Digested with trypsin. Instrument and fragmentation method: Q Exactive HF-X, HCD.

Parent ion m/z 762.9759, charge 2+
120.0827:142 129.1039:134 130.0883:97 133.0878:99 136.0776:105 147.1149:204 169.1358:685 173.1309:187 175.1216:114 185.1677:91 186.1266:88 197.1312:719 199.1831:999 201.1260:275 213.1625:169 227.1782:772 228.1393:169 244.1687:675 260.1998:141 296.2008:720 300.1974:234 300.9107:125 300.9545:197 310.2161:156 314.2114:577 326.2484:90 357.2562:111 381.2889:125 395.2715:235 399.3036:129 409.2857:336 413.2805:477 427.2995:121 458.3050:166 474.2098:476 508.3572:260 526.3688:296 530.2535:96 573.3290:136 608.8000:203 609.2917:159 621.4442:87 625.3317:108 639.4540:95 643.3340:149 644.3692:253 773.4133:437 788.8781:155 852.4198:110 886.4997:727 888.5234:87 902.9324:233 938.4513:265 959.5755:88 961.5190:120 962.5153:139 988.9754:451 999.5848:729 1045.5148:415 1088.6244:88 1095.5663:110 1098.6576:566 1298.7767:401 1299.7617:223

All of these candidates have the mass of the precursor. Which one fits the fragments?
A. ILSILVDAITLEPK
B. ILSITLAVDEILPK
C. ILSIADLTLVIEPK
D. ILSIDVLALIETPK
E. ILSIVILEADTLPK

Option E: ILSIVILEADTLPK. The number of matched b and y ions is 9 for A, 8 for B, 7 for C, 7 for D and 16 for E.

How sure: 0.99
Marked peaks: 129.1039 (y1-H2O+) | 130.0883 (y1-NH3+) | 147.1149 (y1+) | 173.1309 (int(LS-CO)) | 185.1677 (int(IV-CO)) | 199.1831 (a2+) | 201.1260 (int(LS)) | 213.1625 (int(IV)) | 227.1782 (b2+) | 244.1687 (y2+) | 296.2008 (b3-H2O+) | 300.1974 (int(SIV)) | 314.2114 (b3+) | 326.2484 (int(IVI)) | 357.2562 (y3+) | 399.3036 (a4+) | 409.2857 (b4-H2O+) | 413.2805 (int(LSIV)) | 427.2995 (b4+) | 458.3050 (y4+) | 508.3572 (b5-H2O+) | 526.3688 (b5+) | 573.3290 (y5+) | 621.4442 (b6-H2O+) | 639.4540 (b6+) | 644.3692 (y6+) | 773.4133 (y7+) | 886.4997 (y8+) | 999.5848 (y9+) | 1098.6576 (y10+) | 1298.7767 (y12+)